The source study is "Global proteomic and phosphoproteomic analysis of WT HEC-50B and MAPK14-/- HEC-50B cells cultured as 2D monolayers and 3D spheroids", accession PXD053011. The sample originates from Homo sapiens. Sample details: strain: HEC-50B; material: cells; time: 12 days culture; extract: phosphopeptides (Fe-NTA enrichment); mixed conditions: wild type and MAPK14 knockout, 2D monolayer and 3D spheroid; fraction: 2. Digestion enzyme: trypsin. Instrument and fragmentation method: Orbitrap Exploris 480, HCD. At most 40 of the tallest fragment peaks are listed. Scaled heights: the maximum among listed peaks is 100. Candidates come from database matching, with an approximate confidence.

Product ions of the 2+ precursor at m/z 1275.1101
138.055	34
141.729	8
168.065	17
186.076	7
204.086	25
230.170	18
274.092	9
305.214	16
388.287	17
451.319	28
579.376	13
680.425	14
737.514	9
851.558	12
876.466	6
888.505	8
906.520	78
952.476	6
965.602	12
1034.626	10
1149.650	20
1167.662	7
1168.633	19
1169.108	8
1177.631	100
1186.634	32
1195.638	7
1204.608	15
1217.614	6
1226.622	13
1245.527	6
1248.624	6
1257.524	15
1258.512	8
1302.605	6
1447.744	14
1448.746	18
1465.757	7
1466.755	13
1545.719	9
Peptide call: (tmtpro)-NK(tmtpro)NS(ph)DGGS(ph)DPETQK(tmtpro), near certain, 99%
Mass error: +1.1 ppm | Matched intensity: 35% | Cleavages seen: 6 of 13 | Protein's organism: Homo sapiens | Order taken from the database: N1-K2, S4-D9, P10-E11
Peaks accounted for:
138.055	34 (none)
141.729	8 (none)
168.065	17 (none)
186.076	7 (none)
204.086	25 (none)
230.170	18 (none)
274.092	9 (none)
305.214	16 (tag ion)
388.287	17 (none)
451.319	28 (y1)
579.376	13 (y2)
680.425	14 (y3)
737.514	9 (none)
851.558	12 (b2)
876.466	6 (none)
888.505	8 (y5-H2O)
906.520	78 (y5)
952.476	6 (none)
965.602	12 (b3)
1034.626	10 (b4-H3PO4)
1149.650	20 (b5-H3PO4)
1167.662	7 (none)
1168.633	19 (none)
1169.108	8 (none)
1177.631	100 (none)
1186.634	32 (none)
1195.638	7 (none)
1204.608	15 (y9-H3PO4)
1217.614	6 (none)
1226.622	13 (none)
1245.527	6 (none)
1248.624	6 (none)
1257.524	15 (none)
1258.512	8 (none)
1302.605	6 (none)
1447.744	14 (none)
1448.746	18 (none)
1465.757	7 (none)
1466.755	13 (none)
1545.719	9 (b9-H3PO4)